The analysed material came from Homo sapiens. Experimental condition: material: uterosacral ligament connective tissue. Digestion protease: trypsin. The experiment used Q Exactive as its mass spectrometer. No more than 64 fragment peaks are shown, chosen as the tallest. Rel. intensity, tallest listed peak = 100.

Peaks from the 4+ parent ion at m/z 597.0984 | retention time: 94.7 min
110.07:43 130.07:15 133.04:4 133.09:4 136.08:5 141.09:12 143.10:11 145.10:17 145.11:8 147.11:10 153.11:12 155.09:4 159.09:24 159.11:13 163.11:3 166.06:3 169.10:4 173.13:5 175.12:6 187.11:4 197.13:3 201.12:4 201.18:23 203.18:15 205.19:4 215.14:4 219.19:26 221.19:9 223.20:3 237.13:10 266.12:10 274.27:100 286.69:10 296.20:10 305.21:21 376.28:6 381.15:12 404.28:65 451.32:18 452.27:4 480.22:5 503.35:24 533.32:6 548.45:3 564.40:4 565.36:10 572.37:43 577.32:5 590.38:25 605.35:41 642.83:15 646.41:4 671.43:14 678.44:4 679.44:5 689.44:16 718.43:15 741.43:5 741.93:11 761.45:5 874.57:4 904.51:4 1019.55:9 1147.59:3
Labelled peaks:
451.32 → y1
605.35 → y3
718.43 → y4
904.51 → y5
1019.55 → y6
1147.59 → y7
642.83 → y8++
404.28 → b1
503.35 → b2
590.38 → b3
689.44 → b4
741.43 → b11++
572.37 → b3-H2O
671.43 → b4-H2O
376.28 → a1
159.11 → VS-CO internal
169.10 → VS-H2O internal
173.13 → TV-CO internal
187.11 → VS internal
197.13 → LT-H2O internal
201.12 → TV internal
215.14 → LT internal
237.13 → VH internal
266.12 → HQ internal
381.15 → HQD internal
480.22 → VHQD internal
110.07 → immonium H
159.09 → immonium W
305.21 → tag ion
Putative IDs: {"[iTRAQ8plex]-VVSVLTVVHQDWLN[Ammonia-loss]GK[iTRAQ8plex]": "more likely than not"}
Measured neutral mass: 2384.364 Da